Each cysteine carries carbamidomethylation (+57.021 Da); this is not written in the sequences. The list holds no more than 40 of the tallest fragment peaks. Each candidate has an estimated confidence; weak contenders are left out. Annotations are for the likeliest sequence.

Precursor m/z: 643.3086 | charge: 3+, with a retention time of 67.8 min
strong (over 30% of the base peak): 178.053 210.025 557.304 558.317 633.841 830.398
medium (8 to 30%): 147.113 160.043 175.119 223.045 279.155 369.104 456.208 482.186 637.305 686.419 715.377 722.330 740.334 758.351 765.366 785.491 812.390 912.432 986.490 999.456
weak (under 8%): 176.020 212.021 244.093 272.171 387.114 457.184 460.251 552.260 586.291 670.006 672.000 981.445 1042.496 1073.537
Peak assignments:
y5	557.304
y8	830.398
y7	715.377
b7-H2O	740.334
y5(2+)	279.155
y1	175.119
b10	999.456
parent-H2O(3+)	637.305
y8-H2O	812.390
b7	758.351
PSGVD internal	456.208
y10	986.490
y9-NH3	912.432
y2	272.171
b5-H2O	552.260
b4	457.184
y4	460.251
b10-H2O	981.445
Sequences that fit:
  MTHSLSTPSGVDGTPSTPR - 0.99
Mods: none; Molecular formula: C79H130N24O30S; Calculated monoisotopic mass: 1926.9105 Da; Error: -3.4 ppm; Intensity explained: 42%; Bonds covered: 10 of 18; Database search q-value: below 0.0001; Protein match: Moesin/ezrin/radixin homolog 1 (Cdep, A8JQT5); Precursor neutral mass: 1926.904 Da; Order not shown by the fragments: M1-S4, L5-T7, P8-S9, G13-T14, S16-T17

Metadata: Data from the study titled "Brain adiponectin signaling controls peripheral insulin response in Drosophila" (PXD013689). Material from Drosophila melanogaster was analysed. Conditions of this sample: material: whole larvae lysate; extract: anti-Myc immunoprecipitation. Digestion enzyme: trypsin. Recorded on Q Exactive.